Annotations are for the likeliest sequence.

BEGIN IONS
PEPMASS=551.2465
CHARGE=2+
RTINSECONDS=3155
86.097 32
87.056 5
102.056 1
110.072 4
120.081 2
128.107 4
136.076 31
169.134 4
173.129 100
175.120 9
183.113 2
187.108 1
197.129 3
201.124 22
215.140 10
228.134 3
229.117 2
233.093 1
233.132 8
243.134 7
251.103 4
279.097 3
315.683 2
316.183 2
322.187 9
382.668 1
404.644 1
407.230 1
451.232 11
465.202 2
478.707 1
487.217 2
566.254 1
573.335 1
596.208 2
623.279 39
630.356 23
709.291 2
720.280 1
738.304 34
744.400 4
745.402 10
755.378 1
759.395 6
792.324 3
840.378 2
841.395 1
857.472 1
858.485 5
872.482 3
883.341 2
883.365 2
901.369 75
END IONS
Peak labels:
175.120 y1 +R
322.187 y2 +F
451.232 y3 +E
566.254 y4 +D
623.279 y5 +G
738.304 y6 +D
901.369 y7 +Y
201.124 b2 +SI
883.365 y7-H2O
183.113 b2-H2O
173.129 a2
251.103 internal-YD-CO
279.097 internal-YD
86.097 imm. L/I
102.056 imm. E
120.081 imm. F
136.076 imm. Y
Best candidate: SIYDGDEFR [0.99]
Molecular formula: C48H68N12O18; Mass error: +0.9 ppm; Cleavages seen: 7 of 8; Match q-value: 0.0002; Protein match: E3 ubiquitin-protein ligase RNF14 (RNF14, Q9UBS8); Residues: 18-26; Protein's organism: Homo sapiens; Measured neutral mass: 1100.478 Da

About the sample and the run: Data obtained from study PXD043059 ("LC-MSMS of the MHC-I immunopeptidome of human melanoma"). Sampled organism(s): Homo sapiens. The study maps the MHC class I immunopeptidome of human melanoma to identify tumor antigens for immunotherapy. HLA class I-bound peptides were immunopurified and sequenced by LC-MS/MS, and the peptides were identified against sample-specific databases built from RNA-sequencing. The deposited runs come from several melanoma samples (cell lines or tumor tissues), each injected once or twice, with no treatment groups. Sample details: extract: MHC class I immunoprecipitated peptides. Digestion enzyme: none used. The mass spectrometer used for acquisition was orbitrap.